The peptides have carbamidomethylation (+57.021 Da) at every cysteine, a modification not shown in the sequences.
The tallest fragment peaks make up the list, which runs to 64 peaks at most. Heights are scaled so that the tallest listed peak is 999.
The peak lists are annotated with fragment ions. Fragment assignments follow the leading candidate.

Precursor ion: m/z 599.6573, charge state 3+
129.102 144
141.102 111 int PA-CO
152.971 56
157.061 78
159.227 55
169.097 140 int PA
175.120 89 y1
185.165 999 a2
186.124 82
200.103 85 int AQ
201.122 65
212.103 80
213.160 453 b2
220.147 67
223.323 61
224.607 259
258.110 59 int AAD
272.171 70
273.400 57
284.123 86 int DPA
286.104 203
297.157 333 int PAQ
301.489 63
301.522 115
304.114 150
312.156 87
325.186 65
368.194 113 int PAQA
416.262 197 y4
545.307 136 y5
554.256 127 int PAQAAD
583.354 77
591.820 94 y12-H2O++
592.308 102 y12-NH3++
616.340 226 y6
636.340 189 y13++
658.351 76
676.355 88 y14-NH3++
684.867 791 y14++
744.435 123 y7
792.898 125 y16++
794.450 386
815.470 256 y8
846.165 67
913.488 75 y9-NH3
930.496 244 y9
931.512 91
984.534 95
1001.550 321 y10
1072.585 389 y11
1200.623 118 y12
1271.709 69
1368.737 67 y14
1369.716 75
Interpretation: VLTDPAQAADAKAELAGR (prob. 0.99)
Molecular formula: C76H129N23O27
Calculated monoisotopic mass: 1795.9428 Da
Precursor error: +4.0 ppm
Cleavages seen: 13 of 17
Order not shown by the fragments: V1-L2, T3-D4, L15-G17

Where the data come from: In terms of species, the sample is from Streptomyces peucetius subsp. caesius. The proteins were cleaved with trypsin. Spectra were acquired by HCD fragmentation; the instrument was Q Exactive HF.